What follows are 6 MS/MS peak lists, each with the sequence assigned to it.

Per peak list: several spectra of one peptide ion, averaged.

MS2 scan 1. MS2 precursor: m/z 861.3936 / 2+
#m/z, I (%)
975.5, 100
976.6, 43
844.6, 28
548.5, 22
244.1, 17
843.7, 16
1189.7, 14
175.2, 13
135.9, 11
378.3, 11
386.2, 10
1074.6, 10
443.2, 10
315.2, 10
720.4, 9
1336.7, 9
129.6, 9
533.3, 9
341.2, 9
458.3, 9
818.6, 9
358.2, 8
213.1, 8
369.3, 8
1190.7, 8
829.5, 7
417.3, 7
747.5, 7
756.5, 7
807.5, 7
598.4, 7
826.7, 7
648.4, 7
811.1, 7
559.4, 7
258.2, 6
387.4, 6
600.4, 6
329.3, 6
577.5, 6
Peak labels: {"378.3": "y3", "548.5": "y5", "720.4": "y7", "807.5": "y8", "975.5": "y10", "1074.6": "y11", "1189.7": "y12", "1336.7": "y13", "244.1": "b3", "315.2": "b4", "386.2": "b5", "533.3": "b6", "648.4": "b7", "747.5": "b8", "844.6": "b9", "358.2": "a5", "976.6": "y10 M+1", "1190.7": "y12 M+1"}
Rank 1: GDAAAFDVPASGDGLC[Carbamidomethyl]AK
Certainty: almost certain, 99%
Alternative assignments: -

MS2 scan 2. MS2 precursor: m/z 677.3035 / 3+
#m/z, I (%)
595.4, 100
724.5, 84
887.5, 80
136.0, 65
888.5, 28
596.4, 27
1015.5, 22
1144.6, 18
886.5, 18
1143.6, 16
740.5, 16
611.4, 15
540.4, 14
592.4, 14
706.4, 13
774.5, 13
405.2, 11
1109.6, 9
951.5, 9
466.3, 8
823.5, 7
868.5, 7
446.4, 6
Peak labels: {"595.4": "y5", "724.5": "y6", "887.5": "y7", "1144.6": "y9", "951.5": "y15(2+)", "592.4": "b5", "886.5": "b7", "1143.6": "b9", "706.4": "y6-18", "868.5": "b7-18", "1015.5": "y8 or b8", "136.0": "imm. Y", "596.4": "y5 M+1", "888.5": "y7 M+1"}
Rank 1: KFNDSFM[Oxidation]EQYEGYSRL
Certainty: highly likely, 90%
Alternative assignments: -

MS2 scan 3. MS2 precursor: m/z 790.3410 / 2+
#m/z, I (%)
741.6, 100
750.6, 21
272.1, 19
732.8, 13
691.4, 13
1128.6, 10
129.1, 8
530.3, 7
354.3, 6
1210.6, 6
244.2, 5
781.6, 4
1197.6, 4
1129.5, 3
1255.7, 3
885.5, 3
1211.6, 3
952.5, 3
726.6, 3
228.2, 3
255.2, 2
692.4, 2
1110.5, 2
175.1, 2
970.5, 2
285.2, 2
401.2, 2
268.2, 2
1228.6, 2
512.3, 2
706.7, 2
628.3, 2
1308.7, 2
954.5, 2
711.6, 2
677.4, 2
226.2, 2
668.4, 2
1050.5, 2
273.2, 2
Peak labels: {"175.1": "y1", "272.1": "y2", "401.2": "y3", "530.3": "y4", "1128.6": "y10", "726.6": "y12(2+)", "285.2": "b2", "1050.5": "b9", "1308.7": "b11", "255.2": "y2-17", "885.5": "y7-18", "1110.5": "y10-18", "1197.6": "y11-98", "268.2": "b2-17", "354.3": "b3-98", "952.5": "b9-98", "1210.6": "b11-98", "741.6": "prec-98(2+)", "781.6": "prec-18(2+)", "1129.5": "y10 M+1", "1211.6": "b11-98 M+1"}
Rank 1: KRS[Phospho]PAGEEDEEPR
Certainty: almost certain, 99%
Alternative assignments: -

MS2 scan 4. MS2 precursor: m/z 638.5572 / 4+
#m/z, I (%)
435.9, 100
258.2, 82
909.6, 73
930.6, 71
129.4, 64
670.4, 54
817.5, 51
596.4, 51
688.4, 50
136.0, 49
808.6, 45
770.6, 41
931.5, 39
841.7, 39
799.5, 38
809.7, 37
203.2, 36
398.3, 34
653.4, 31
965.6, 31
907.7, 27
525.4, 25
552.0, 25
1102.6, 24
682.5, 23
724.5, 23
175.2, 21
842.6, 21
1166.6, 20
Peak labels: {"688.4": "y6", "817.5": "y7", "930.6": "y8", "1166.6": "y10", "770.6": "y13(2+)", "841.7": "y15(2+)", "670.4": "b6", "799.5": "b7", "435.9": "b8(2+)", "653.4": "b6-17", "136.0": "imm. Y", "931.5": "y8 M+1"}
Rank 1: HHPGQIEAAAIMEHVLEGSSYM[Oxidation]K
Certainty: highly likely, 90%
Alternative assignments: -

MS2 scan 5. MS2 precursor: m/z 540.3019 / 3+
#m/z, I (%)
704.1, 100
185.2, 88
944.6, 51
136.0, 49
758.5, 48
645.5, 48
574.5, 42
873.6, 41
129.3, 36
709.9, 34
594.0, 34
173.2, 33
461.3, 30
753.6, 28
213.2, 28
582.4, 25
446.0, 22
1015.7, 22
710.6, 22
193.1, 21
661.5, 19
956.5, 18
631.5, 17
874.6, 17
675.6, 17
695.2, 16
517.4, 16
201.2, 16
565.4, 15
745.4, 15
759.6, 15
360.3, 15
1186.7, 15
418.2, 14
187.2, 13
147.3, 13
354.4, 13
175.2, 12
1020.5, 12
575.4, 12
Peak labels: {"147.3": "y1", "360.3": "y3", "461.3": "y4", "574.5": "y5", "645.5": "y6", "758.5": "y7", "873.6": "y8", "944.6": "y9", "1015.7": "y10", "565.4": "y11(2+)", "1186.7": "y12", "594.0": "y12(2+)", "675.6": "y13(2+)", "704.1": "y14(2+)", "753.6": "y15(2+)", "213.2": "b2", "956.5": "b10-18", "185.2": "a2", "575.4": "y5 M+1", "759.6": "y7 M+1", "874.6": "y8 M+1"}
Rank 1: IVGYGNAADLALTGRK
Certainty: almost certain, 99%
Alternative assignments: -

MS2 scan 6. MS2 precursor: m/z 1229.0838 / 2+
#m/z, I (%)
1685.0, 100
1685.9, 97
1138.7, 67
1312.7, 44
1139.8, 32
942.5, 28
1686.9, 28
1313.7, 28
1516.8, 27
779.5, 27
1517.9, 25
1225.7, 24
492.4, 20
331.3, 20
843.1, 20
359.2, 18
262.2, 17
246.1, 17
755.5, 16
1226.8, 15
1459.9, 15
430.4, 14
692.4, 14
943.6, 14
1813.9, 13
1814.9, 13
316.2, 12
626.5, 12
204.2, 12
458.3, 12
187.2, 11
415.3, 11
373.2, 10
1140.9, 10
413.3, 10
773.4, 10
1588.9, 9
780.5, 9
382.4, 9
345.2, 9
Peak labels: {"262.2": "y2", "492.4": "y4", "692.4": "y6", "779.5": "y7", "942.5": "y8", "1138.7": "y10", "1225.7": "y11", "1312.7": "y12", "1459.9": "y13", "1516.8": "y14", "1685.0": "y16", "843.1": "y16(2+)", "1813.9": "y17", "246.1": "b3", "359.2": "b4", "458.3": "b5", "773.4": "b8", "373.2": "y3-18", "626.5": "b7-18", "755.5": "b8-18", "331.3": "a4", "430.4": "a5", "780.5": "y7 M+1", "943.6": "y8 M+1", "1139.8": "y10 M+1", "1226.8": "y11 M+1", "1313.7": "y12 M+1", "1517.9": "y14 M+1", "1685.9": "y16 M+1", "1814.9": "y17 M+1"}
Rank 1: GMGLVGEEPAGFSSPVYSSITESR
Certainty: almost certain, 99%
Alternative assignments: -

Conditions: Sample: Zea mays. Spectra were acquired by HCD fragmentation. MS2 resolution: low (0.5 m/z tolerance).